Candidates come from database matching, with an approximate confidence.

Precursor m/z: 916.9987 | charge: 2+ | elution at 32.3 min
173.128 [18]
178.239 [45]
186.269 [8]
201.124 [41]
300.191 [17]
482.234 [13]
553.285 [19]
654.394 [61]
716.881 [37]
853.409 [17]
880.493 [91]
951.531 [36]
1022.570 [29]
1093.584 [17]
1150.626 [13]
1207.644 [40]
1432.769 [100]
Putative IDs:
  SLVTPGAGGAAAPEPPATLR (confident, 99%)
PTMs: none
Monoisotopic mass: 1831.9792 Da
Explained intensity: 83%
Bond coverage: 10 of 19
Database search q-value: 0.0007
Protein match: Uncharacterized protein (I4F81_004505, A0ACC3BWM0)
Location: 77-96
Neutral mass: 1831.983 Da
Annotated peaks: 173.13 a2, 201.12 b2, 300.19 b3, 654.39 y6, 716.88 y16++, 880.49 y8, 951.53 y9, 1022.57 y10, 1093.58 y11, 1150.63 y12, 1207.64 y13, 1432.77 y16

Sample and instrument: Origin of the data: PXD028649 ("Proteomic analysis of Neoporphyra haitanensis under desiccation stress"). Sample species: Pyropia haitanensis. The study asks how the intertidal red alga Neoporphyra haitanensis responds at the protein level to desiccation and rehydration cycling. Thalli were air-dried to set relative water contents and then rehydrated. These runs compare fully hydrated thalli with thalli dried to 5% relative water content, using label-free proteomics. Sample conditions: material: thalli; treatment: desiccation to 5% relative water content. For digestion, trypsin was used. Acquisition: HCD on Orbitrap Fusion Lumos.